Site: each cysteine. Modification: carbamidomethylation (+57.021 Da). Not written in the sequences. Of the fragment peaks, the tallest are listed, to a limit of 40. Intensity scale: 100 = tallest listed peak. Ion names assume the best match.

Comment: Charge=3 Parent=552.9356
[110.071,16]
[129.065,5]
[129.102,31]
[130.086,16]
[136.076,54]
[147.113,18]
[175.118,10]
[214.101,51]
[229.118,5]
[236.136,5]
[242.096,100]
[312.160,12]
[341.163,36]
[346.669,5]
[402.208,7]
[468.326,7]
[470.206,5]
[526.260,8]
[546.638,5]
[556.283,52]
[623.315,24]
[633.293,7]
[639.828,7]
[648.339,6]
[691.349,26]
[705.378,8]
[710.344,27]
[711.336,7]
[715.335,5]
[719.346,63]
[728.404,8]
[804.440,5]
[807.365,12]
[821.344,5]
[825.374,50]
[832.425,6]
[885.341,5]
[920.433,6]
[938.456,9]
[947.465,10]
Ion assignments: 136.076 imm. Y; 175.118 y1; 229.118 internal ID; 312.160 y5(2+); 346.669 y6-H2O(2+); 402.208 b4; 526.260 y4; 556.283 b6; 623.315 y5; 691.349 a7; 710.344 y6; 715.335 y13(2+); 719.346 b7; 804.440 a8; 807.365 y7-H2O; 825.374 y7; 832.425 b8; 938.456 y8; 947.465 b9
Sequence: RASSPGYIDSPTYSR, probability 99%
Mods: none
Molecular formula: C71H109N21O25
Calculated mass: 1655.7903 Da
Precursor mass error: -3.2 ppm
Intensity explained: 53%
Backbone bonds with an ion: 9 of 14
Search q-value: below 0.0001

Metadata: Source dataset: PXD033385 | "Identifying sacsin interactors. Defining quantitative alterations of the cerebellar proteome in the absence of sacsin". Species in the dataset: Homo sapiens and Mus musculus. The sample: strain: C57BL/6; material: cerebellum; genotype: wild type; extract: whole tissue lysate (8 M urea); method: Orbitrap Exploris 480. Protease: trypsin. The technique used to fragment the peptides was HCD.